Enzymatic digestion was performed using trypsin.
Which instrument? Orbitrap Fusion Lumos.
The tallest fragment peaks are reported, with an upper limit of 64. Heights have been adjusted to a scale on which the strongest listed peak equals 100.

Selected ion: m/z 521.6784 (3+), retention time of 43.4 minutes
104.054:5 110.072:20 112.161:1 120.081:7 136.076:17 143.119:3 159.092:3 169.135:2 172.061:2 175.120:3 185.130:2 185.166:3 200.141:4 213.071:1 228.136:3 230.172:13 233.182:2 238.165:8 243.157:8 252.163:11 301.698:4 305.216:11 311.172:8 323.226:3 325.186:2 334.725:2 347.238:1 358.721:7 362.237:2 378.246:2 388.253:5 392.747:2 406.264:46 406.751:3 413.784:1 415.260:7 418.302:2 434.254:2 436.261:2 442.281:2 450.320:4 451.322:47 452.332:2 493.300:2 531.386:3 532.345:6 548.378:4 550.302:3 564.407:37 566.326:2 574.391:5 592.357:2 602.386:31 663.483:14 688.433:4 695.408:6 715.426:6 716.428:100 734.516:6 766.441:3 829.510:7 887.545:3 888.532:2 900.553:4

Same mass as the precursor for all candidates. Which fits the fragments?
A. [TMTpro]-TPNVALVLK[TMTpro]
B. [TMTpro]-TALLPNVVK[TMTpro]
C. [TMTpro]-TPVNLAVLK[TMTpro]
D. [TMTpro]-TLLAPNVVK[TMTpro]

Answer: C ([TMTpro]-TPVNLAVLK[TMTpro]).

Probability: 99%
Peaks accounted for:
internal-LA	185.130
internal-NL-CO	200.141
internal-NL	228.136
cleaved tag	305.216
internal-PVN	311.172
b1	406.264
y1	451.322
y2	564.407
a3	574.391
b3	602.386
a4	688.433
b4	716.428
y4	734.516
b5	829.510
b6	900.553